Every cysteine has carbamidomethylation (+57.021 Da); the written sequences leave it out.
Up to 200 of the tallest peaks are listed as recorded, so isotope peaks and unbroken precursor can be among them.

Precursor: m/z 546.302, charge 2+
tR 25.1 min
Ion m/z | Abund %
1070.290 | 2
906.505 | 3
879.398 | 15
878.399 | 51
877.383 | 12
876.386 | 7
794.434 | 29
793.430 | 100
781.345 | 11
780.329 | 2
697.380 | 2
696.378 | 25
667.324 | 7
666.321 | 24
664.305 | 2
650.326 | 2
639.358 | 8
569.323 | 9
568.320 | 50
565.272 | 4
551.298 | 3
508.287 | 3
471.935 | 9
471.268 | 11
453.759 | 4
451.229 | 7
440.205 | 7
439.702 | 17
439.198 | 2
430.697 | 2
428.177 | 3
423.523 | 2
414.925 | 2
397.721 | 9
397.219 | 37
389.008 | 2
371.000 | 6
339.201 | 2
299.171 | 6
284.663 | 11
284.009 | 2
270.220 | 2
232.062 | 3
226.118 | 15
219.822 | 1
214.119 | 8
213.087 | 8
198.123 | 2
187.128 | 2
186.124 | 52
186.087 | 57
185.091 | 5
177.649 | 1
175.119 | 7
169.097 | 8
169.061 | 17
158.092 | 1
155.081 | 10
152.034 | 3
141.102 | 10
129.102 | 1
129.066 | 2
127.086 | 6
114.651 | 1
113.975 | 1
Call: GQLPGAPPAQR
Reliability: high
PTMs: none | Elemental formula: C47H78N16O14 | Matched intensity: 60% | Backbone bonds with an ion: 7 of 10 | Taxon: Homo sapiens | Precursor neutral mass: 1090.589 Da | Order not fixed by the main ion series: G1-Q2, P8-Q10
Fragment annotation: internal PG-CO = 127.09 | internal GA = 129.07 | internal AP-CO = 141.10 | internal PG = 155.08 | a2 = 158.09 | b2-NH3 = 169.06 | internal AP = 169.10 | y1 = 175.12 | b2 = 186.09 | internal PGA = 226.12 | y5^2 = 284.66 | b3 = 299.17 | internal QLP = 339.20 | y8^2 = 397.22 | y8^2 M+1 = 397.72 | y9^2 = 453.76 | y4 = 471.27 | y5-NH3 = 551.30 | y5 = 568.32 | y5 M+1 = 569.32 | y6 = 639.36 | y7 = 696.38 | y7 M+1 = 697.38 | y8 = 793.43 | y8 M+1 = 794.43

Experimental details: Sample from Homo sapiens. Fragmentation = HCD.